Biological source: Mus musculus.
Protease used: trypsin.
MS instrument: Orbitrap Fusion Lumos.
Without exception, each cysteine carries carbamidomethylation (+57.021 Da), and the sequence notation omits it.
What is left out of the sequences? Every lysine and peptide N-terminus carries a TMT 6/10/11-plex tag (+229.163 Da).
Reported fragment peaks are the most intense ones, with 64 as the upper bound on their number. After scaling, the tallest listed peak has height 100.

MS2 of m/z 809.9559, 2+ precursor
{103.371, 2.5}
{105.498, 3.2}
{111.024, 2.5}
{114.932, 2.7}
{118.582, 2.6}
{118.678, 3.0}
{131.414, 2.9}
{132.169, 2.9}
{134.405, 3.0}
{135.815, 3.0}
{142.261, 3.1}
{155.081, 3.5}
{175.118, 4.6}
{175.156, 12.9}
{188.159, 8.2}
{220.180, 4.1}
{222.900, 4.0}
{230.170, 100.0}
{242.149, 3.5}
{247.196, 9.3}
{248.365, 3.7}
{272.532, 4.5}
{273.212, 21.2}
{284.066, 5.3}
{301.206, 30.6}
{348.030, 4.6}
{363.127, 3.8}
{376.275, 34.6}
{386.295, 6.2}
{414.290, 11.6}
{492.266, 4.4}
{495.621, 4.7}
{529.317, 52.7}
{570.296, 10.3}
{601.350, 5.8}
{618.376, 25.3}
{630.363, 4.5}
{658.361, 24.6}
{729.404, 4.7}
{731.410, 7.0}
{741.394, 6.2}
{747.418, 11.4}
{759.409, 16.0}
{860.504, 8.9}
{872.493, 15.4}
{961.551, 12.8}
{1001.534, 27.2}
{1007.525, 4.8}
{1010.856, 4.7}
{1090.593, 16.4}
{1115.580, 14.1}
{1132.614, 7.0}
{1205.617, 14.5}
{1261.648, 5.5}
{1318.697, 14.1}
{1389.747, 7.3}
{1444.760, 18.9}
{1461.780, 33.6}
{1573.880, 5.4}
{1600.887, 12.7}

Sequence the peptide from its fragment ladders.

The precursor's neutral mass is 1617.897 Da, given m/z 809.9559 and charge 2+.

Series: y; read from: C-terminus; start: water plus a proton (19.018):
y1 376.275: +357.257 = K(+229.16)
y3 618.376: +242.101 = a gap that may be N + Q (this step gives no order)
y4 747.418: +129.042 = E
y5 860.504: +113.086 = L/I
y6 961.551: +101.047 = T
y7 1090.593: +129.042 = E
y8 1205.617: +115.024 = D
y9 1318.697: +113.080 = L/I
Last y ion to whole peptide (MH+): 300.21 = A with the terminal +229.16

b series, read from the N-terminus, starting from a proton (1.007):
b1 301.206: +300.199 = A with the terminal +229.16
b2 414.290: +113.084 = L/I
b3 529.317: +115.027 = D
b4 658.361: +129.044 = E
b5 759.409: +101.048 = T
b6 872.493: +113.084 = L/I
b7 1001.534: +129.041 = E
b8 1115.580: +114.046 = N
Delta mass, final b ion to full peptide (MH+ minus water): 485.31 = a gap that may be K(+229.16) + Q (this step gives no order)

From b 1115.580, y 376.275 and the neutral mass: 128.06 = Q

The spectrum matches ALDETLENQK, whose calculated mass is 1617.898 Da. The steps do not tell L from I, so the letters chosen there are not shown by the ladders.

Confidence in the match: 99%
Identified fragments: 230.170 = cleaved tag | 273.212 = a1 | 301.206 = b1 | 376.275 = y1 | 386.295 = a2 | 414.290 = b2 | 529.317 = b3 | 601.350 = y3-17 | 618.376 = y3 | 630.363 = a4 | 658.361 = b4 | 729.404 = y4-18 | 731.410 = a5 | 741.394 = b5-18 | 747.418 = y4 | 759.409 = b5 | 860.504 = y5 | 872.493 = b6 | 961.551 = y6 | 1001.534 = b7 | 1090.593 = y7 | 1115.580 = b8 | 1205.617 = y8 | 1318.697 = y9